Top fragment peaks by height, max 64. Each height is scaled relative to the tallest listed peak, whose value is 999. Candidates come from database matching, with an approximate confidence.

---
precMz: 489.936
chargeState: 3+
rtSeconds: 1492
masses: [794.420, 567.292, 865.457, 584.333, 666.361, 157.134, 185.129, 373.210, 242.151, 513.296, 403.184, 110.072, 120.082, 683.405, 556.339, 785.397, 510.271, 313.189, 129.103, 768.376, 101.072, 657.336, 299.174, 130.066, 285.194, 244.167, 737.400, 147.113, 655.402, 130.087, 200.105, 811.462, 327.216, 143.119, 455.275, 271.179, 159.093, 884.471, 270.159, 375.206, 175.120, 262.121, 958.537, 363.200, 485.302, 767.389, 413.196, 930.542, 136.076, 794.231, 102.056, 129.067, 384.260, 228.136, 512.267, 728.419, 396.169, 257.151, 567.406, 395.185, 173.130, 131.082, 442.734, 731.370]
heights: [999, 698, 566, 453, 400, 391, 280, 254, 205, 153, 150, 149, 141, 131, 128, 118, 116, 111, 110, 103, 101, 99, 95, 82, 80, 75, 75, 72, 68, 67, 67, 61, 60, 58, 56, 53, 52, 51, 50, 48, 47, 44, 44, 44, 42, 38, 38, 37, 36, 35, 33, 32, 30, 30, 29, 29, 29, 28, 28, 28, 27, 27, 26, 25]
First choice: RGLWAVQFHPEK
ID confidence: near certain
Modified residues: none; Formula: C69H102N20O16; Calculated mass: 1466.7783 Da; Share of listed intensity explained: 38%; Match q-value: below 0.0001; Source protein: Imidazole glycerol phosphate synthase subunit HisH (hisH, A0A4P6HKS2); Location: 179-190; Precursor neutral mass: 1466.786 Da
Assignments: y1 147.113, y3 373.210, y4 510.271, y5 657.336, y6 785.397, y7 884.471, y7²⁺ 442.734, b3 327.216, b4 513.296, b4²⁺ 257.151, b5 584.333, b6 683.405, b7 811.462, b8 958.537, y1-H2O 129.103, y1-NH3 130.087, y2-NH3²⁺ 130.066, y6-H2O 767.389, y6-NH3 768.376, a4 485.302, a5 556.339, a8 930.542, VQ internal 228.136, AVQ internal 299.174, VQF internal 375.206, QFH internal 413.196, VQFH internal 512.267, imm. Q 101.072, imm. E 102.056, imm. H 110.072, imm. F 120.082, imm. W 159.093
Likely also present: IAGAVGFSTR (2+, m/z 489.78): y1 175.120, b2 185.129, b3 242.151, b4 313.189, y3 363.200, y5 567.292, y6 666.361, y7 737.400, y8 794.420, y9 865.457

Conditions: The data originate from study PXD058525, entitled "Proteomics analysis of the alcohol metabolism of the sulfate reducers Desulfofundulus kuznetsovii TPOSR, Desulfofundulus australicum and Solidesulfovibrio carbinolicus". Conditions of this sample: material: cells; genotype: wild type; treatment: electron donor: methanol; dose: 20 mM; medium: sulfate basal medium with cobalt and vitamin B12; time: mid-exponential phase. Protease for the digest: trypsin. Spectra were recorded on Orbitrap Exploris 480 using HCD fragmentation.